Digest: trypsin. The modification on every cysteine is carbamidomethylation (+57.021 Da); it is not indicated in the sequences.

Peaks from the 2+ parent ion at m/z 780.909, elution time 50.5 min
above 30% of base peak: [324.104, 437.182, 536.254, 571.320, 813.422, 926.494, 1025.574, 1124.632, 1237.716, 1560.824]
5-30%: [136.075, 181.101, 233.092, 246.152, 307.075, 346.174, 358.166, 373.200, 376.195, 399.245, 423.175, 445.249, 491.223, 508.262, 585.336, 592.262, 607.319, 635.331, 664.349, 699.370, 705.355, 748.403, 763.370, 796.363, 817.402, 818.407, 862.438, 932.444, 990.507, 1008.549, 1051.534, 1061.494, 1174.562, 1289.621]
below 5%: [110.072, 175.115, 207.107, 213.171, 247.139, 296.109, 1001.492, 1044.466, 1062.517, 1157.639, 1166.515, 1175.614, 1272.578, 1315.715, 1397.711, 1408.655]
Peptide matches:
* YCLVVLNQPLDAR, secure, 99%
Monoisotopic mass: 1559.8130 Da; Explained intensity: 74%; Bonds covered: 10 of 12; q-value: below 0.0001; Neutral mass: 1559.803 Da; Order not fixed by the main ion series: P9-D11
Assignments:
* 136.075 = immonium Y
* 175.115 = y1
* 246.152 = y2
* 296.109 = a2
* 324.104 = b2
* 437.182 = b3
* 508.262 = a4
* 536.254 = b4
* 571.320 = y5
* 607.319 = a5
* 635.331 = b5
* 699.370 = y6
* 748.403 = b6
* 796.363 = y7-NH3
* 813.422 = y7
* 862.438 = b7
* 926.494 = y8
* 990.507 = b8
* 1008.549 = y9-NH3
* 1025.574 = y9
* 1124.632 = y10
* 1237.716 = y11
* 1315.715 = b11
* 1397.711 = y12
* 1560.824 = p